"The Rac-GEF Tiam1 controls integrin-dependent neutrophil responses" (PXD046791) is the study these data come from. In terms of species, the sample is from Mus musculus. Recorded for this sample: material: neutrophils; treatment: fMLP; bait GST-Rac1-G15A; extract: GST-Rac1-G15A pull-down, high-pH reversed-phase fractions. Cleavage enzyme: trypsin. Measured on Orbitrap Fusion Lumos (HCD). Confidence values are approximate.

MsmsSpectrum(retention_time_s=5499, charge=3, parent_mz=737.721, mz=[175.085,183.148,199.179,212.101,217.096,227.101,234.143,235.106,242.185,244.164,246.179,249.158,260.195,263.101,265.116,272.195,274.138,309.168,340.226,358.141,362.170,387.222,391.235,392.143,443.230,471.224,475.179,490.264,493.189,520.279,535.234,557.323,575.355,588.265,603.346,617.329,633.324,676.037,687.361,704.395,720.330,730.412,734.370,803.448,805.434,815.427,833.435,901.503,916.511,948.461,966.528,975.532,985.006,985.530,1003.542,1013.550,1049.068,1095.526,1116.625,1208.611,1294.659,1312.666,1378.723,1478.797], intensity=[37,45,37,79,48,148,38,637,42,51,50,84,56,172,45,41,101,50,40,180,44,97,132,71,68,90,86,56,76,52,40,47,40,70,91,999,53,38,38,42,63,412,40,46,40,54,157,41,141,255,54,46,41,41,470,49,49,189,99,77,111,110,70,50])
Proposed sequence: DFETLKVDFLSK[Carboxymethyl]LPEMLK
Posterior probability: 75%
Other candidates: n/a
Assigned peaks:
ion	m/z
internal PE	227.101
a2	235.106
y2-H2O	242.185
y2	260.195
b2	263.101
internal SK[Carboxymethyl]	274.138
y5++	309.168
internal PEM	358.141
internal VDF	362.170
internal LSK[Carboxymethyl]	387.222
y3	391.235
b3	392.143
internal LPEM	471.224
b4-H2O	475.179
internal KVDF	490.264
b4	493.189
y4	520.279
b5-H2O	588.265
y5	617.329
y6	730.412
b6	734.370
y13++	803.448
b7-H2O	815.427
b7	833.435
y15-H2O++	901.503
y7	916.511
b8	948.461
y8-H2O	985.530
y8	1003.542
b9	1095.526
y9	1116.625
b10	1208.611
y11	1378.723